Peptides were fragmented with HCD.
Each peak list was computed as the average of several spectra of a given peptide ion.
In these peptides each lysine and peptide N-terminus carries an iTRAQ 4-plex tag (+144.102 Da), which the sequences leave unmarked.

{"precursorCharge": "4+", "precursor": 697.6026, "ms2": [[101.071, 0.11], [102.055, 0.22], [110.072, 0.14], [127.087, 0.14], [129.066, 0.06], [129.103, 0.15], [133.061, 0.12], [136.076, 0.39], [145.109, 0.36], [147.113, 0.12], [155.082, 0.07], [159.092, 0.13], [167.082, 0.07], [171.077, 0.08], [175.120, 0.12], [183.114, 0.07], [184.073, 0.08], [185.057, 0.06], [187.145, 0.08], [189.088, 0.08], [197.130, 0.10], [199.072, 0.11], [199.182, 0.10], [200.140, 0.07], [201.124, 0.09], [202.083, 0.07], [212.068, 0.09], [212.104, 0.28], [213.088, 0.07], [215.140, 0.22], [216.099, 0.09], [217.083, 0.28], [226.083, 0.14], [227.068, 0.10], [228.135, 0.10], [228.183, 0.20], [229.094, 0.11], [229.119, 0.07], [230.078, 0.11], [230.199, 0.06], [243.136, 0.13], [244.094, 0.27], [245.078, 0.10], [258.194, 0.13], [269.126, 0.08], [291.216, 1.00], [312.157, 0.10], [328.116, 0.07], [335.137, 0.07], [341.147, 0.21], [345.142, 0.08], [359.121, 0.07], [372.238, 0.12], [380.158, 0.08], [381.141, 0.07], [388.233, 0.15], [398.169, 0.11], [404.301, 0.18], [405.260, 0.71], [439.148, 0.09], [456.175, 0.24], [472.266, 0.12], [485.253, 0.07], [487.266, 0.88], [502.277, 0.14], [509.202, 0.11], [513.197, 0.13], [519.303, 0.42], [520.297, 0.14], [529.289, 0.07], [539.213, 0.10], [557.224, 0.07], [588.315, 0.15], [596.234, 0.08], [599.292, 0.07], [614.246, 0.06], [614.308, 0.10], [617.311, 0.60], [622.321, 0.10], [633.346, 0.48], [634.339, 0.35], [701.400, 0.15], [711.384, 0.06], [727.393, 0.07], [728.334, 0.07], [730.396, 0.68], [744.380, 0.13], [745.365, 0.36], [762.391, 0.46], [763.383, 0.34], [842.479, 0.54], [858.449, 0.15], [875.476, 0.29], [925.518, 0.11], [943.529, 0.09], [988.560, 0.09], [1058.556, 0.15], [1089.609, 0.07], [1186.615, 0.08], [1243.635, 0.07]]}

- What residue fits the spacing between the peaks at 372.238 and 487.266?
  That is a gap of 115.028, so it matches aspartate (D) (residue mass 115.027).

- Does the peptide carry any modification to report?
  No reportable modification.

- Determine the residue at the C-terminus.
  Lysine, symbol K.

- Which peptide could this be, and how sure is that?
  INDELLTDQGPNEDTLLENNNK, 0.99

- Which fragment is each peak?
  [(291.216, "y1"), (487.266, "b3"), (405.260, "y2"), (842.479, "b6"), (633.346, "y4"), (762.391, "y5"), (519.303, "y3"), (145.109, "intact tag"), (745.365, "y5-NH3"), (634.339, "y4 13C"), (763.383, "y5 13C"), (875.476, "y6"), (456.175, "internal PNED"), (102.055, "E immonium"), (341.147, "internal PNE"), (1058.556, "b8"), (388.233, "y2-NH3"), (858.449, "y6-NH3"), (520.297, "y3 13C"), (502.277, "y3-NH3"), (744.380, "y5-H2O"), (258.194, "b1"), (372.238, "b2"), (398.169, "internal DQGP"), (925.518, "b7-H2O"), (101.071, "Q immonium"), (943.529, "b7"), (988.560, "y7"), (1186.615, "b9"), (345.142, "internal TDQ"), (269.126, "internal GPN"), (1089.609, "y8"), (557.224, "internal PNEDT"), (359.121, "internal NDE"), (1243.635, "b10"), (230.199, "a1"), (711.384, "b5-H2O")]

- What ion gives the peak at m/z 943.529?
  m/z 943.529 corresponds to b7, i.e. the first 7 residues (INDELLT), charge 1+.

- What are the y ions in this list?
  y1, y2, y3, y4, y5, y6, y7 and y8.